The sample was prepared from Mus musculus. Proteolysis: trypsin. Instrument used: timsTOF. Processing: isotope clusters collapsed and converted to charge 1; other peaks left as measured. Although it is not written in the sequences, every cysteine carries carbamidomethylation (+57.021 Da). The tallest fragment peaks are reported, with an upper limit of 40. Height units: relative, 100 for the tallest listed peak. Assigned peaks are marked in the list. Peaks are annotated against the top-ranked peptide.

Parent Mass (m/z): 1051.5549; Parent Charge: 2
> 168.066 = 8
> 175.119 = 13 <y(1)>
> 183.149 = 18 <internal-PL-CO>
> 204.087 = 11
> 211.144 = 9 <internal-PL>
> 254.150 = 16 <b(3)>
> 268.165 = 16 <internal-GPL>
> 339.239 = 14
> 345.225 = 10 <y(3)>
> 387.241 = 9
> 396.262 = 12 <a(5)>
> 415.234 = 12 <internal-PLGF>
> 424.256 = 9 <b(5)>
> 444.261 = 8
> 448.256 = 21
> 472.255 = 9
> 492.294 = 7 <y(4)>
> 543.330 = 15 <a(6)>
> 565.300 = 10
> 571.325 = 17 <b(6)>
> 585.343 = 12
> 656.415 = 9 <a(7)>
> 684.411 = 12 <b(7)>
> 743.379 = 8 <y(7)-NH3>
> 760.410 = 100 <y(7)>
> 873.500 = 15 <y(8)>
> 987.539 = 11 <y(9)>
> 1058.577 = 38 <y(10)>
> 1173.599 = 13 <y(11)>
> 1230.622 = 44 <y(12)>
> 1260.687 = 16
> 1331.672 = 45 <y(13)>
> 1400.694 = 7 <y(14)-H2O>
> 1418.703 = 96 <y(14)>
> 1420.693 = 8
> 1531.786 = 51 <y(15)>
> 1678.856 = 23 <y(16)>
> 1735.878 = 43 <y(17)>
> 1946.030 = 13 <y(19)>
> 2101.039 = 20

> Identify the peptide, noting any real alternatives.
VGPLGFLSTGDANLPGNFGLR
Confidence: 0.99

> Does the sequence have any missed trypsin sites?
Missed sites: 0.